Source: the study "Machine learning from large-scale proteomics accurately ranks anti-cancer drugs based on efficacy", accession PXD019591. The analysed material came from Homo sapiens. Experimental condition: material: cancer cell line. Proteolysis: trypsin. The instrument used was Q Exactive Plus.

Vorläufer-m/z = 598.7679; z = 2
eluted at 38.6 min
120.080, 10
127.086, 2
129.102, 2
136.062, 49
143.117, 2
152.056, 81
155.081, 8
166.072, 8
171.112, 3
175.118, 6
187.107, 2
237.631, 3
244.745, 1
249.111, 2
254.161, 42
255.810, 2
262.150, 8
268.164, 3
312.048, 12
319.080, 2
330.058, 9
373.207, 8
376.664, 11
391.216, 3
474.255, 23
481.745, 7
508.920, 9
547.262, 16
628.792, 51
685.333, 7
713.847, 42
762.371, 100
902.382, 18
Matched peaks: a1 = 143.12, b1 = 171.11, y1 = 175.12, b2 = 268.16, y5 = 762.37
Likeliest peptide: [Acetyl]-KPS[Phospho]WLQC[Carbamidomethyl]R (80%) / K[Acetyl]PS[Phospho]WLQC[Carbamidomethyl]R (10%)
From protein: Acyl-CoA synthetase short-chain family member 3, mitochondrial (ACSS3, Q9H6R3)
Residues: 2-9